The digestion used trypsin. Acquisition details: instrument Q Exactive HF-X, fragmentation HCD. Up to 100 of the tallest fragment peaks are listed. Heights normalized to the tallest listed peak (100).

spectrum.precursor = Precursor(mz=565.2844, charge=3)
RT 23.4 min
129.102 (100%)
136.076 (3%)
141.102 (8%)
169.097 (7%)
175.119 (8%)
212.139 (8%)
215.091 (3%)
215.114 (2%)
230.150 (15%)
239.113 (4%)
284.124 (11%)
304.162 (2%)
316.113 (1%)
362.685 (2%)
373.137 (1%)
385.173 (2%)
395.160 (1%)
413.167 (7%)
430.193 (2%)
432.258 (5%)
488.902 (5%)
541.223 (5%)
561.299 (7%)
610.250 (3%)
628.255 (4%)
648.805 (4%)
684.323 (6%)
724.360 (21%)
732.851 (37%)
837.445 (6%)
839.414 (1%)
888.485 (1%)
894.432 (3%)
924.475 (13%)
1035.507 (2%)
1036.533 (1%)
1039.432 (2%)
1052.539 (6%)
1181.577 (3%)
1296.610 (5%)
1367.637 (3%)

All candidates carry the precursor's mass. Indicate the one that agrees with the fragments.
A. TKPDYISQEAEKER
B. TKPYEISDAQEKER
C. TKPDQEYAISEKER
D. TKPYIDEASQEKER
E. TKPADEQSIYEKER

TKPADEQSIYEKER, candidate E.

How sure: 99%
Interpreted peaks:
- y12++, 732.851
- y5, 724.360
- b2, 230.150
- y7, 924.475
- internal PAD, 284.124
- b2-H2O, 212.139
- internal PA-CO, 141.102
- y1, 175.119
- internal PA, 169.097
- internal PADE, 413.167
- y4, 561.299
- y6, 837.445
- y11++, 684.323
- y8, 1052.539
- y3, 432.258
- y10, 1296.610
- y12+++, 488.902
- internal PADEQ, 541.223
- y10++, 648.805
- internal PADEQS, 628.255
- y11, 1367.637
- Imm-Y, 136.076
- y9, 1181.577
- y2, 304.162
- y8-NH3, 1035.507
- y5++, 362.685
- internal ADE, 316.113
- internal DEQ, 373.137